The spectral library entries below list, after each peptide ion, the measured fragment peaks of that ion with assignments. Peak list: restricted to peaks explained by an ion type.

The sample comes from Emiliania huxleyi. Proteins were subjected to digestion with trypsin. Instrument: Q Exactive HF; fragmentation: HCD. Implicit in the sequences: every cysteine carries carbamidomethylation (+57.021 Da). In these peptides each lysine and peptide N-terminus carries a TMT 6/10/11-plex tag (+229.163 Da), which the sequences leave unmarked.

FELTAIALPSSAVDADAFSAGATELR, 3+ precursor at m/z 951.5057
	120.081   17 (F immonium)
	157.098   16 (PS-CO internal)
	158.093   16 (y(1)-NH3+)
	159.077   16 (SA internal)
	167.082   23 (PS-H2O internal)
	175.119   59 (y(1)+)
	185.092   22 (PS internal)
	230.171   26 (cleaved tag)
	254.114   44 (PSS-H2O internal)
	272.124   10 (PSS internal)
	288.203   68 (y(2)+)
	343.162   14 (PSSA internal)
	417.246   15 (y(3)+)
	506.282   35 (b(2)+)
	518.294   21 (y(4)+)
	589.331   14 (y(5)+)
	619.365   22 (b(3)+)
	646.353   36 (y(6)+)
	702.404   31 (b(4)-H2O+)
	717.389   18 (y(7)+)
	720.414   28 (b(4)+)
	773.441   16 (b(5)-H2O+)
	791.451   100 (b(5)+)
	804.422   19 (y(8)+)
	904.535   48 (b(6)+)
	975.572   75 (b(7)+)
	1022.527   10 (y(10)+)
	1088.655   18 (b(8)+)
Confidence: 99%